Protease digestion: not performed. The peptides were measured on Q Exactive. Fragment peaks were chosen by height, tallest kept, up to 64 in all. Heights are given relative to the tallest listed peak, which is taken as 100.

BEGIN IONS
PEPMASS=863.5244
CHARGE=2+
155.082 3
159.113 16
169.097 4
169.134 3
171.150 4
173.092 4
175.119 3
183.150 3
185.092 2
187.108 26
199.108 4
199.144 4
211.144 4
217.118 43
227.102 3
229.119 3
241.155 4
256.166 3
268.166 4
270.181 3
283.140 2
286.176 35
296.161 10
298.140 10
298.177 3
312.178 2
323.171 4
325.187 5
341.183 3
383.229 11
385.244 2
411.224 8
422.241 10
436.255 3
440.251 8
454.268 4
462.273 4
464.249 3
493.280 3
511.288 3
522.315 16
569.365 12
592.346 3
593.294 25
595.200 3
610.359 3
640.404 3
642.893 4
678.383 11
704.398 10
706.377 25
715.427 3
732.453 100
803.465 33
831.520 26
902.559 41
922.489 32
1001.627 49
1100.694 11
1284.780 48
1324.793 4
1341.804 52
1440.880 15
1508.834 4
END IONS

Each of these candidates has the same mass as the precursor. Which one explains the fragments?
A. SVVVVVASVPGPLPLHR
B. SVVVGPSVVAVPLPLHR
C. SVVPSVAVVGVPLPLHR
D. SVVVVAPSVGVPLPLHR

B - SVVVGPSVVAVPLPLHR. Matching b and y ions: 9 for A, 15 for B, 9 for C and 10 for D.

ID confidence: near certain
Identified fragments: 155.082 -> internal GP; 159.113 -> a2; 169.097 -> b2-H2O; 171.150 -> internal VV-CO; 175.119 -> y1; 183.150 -> internal PL-CO; 185.092 -> internal PS; 187.108 -> b2; 199.144 -> internal VV; 211.144 -> internal PL; 256.166 -> internal VVG; 268.166 -> b3-H2O; 270.181 -> internal VVA; 286.176 -> b3; 312.178 -> y2; 341.183 -> internal VGPS; 383.229 -> internal PSVV; 385.244 -> b4; 454.268 -> internal PSVVA; 522.315 -> y4; 642.893 -> y12 2+; 715.427 -> y6-NH3; 732.453 -> y6; 831.520 -> y7; 902.559 -> y8; 1001.627 -> y9; 1100.694 -> y10; 1284.780 -> y12; 1341.804 -> y13; 1440.880 -> y14